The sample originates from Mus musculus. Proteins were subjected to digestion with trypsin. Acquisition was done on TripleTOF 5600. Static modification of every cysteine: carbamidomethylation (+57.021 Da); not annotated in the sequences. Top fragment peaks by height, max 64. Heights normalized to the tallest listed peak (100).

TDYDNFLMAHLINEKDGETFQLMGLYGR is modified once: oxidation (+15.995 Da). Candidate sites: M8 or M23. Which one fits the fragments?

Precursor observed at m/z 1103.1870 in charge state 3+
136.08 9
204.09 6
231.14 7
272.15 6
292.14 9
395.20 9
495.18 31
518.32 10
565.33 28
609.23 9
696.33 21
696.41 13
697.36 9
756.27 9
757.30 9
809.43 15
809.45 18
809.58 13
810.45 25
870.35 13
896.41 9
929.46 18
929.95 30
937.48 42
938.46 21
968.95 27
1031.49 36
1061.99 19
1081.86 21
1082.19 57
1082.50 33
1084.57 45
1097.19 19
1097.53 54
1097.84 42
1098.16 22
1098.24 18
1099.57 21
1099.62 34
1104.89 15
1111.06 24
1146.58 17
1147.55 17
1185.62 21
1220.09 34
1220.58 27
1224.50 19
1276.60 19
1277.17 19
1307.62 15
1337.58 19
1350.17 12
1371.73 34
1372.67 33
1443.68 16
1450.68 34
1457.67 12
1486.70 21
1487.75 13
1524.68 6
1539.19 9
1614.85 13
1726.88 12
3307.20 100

Modified at M8: TDYDNFLM(ox)AHLINEKDGETFQLMGLYGR. What is seen for y8 at 937.48, y9 at 1084.57 and b12 at 1450.68 fits M8 and does not fit M23.

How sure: firm, 99%
Marked peaks:
395.20 y3
495.18 b4
756.27 b6
809.43 y7
929.46 y16^2
937.48 y8
968.95 b16^2
1061.99 b18^2
1084.57 y9
1097.19 parent-18^3
1097.53 parent-17^3
1111.06 y19^2
1146.58 y20^2
1185.62 y10
1220.09 y21^2
1224.50 b10
1337.58 b11
1350.17 y23^2
1450.68 b12
1486.70 y13